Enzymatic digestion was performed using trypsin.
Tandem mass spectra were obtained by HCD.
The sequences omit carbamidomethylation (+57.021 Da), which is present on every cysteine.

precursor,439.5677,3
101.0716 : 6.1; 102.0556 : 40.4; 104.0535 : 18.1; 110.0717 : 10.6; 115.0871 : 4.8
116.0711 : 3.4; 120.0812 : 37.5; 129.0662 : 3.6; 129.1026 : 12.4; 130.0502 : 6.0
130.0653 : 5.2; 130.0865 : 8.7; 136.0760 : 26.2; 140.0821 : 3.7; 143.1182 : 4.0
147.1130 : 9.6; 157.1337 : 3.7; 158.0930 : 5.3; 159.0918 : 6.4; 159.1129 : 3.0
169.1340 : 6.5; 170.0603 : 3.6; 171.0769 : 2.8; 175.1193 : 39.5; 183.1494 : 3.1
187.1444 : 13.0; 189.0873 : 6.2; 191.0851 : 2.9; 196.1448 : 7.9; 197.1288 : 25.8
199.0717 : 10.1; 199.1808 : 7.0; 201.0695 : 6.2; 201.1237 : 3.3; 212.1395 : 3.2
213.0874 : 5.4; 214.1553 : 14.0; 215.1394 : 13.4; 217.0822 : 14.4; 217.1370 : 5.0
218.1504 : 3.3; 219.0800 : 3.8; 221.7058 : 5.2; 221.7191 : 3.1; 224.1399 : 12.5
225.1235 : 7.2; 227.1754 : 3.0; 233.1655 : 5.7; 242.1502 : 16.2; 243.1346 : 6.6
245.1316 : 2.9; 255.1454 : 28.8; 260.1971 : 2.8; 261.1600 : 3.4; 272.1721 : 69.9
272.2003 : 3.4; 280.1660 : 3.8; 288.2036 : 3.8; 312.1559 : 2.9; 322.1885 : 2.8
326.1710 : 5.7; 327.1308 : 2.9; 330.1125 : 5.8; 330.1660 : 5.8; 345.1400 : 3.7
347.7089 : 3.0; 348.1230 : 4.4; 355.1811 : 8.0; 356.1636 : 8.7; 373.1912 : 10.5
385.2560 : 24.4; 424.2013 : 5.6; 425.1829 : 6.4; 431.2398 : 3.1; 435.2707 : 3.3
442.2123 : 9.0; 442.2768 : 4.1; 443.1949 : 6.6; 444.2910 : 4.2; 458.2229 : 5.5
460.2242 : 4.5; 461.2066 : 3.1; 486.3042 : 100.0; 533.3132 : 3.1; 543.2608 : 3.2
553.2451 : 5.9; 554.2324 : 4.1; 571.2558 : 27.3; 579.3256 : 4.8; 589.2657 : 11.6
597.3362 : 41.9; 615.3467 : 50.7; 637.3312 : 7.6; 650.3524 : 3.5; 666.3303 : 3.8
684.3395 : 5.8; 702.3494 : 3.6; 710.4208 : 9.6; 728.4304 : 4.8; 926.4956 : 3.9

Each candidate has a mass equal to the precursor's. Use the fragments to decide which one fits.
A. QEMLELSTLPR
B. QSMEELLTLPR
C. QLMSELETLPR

QLMSELETLPR, labeled C. Matched b and y fragment ions: 4 for A, 4 for B and 11 for C.

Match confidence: 0.99
Matched peaks: 101.0716: a1, 102.0556: Imm-E, 104.0535: Imm-M, 158.0930: y1-NH3, 175.1193: y1, 187.1444: internal TL-CO, 189.0873: internal SE-CO, 191.0851: internal MS-CO, 197.1288: internal TL-H2O, 199.0717: internal SE-H2O, 201.0695: internal MS-H2O, 214.1553: a2, 215.1394: internal TL, 217.0822: internal SE, 217.1370: internal LM-CO, 219.0800: internal MS, 224.1399: b2-H2O, 225.1235: b2-NH3, 242.1502: b2, 243.1346: internal EL, 245.1316: internal LM, 255.1454: y2-NH3, 272.1721: y2, 312.1559: internal SEL-H2O, 330.1125: internal MSE-H2O, 330.1660: internal SEL, 348.1230: internal MSE, 355.1811: b3-H2O, 356.1636: b3-NH3, 373.1912: b3, 385.2560: y3, 442.2123: b4-H2O, 443.1949: b4-NH3, 460.2242: b4, 461.2066: internal LMSE, 486.3042: y4, 571.2558: b5-H2O, 589.2657: b5, 597.3362: y5-H2O, 615.3467: y5, 684.3395: b6-H2O, 702.3494: b6, 710.4208: y6-H2O, 728.4304: y6, 926.4956: y8-H2O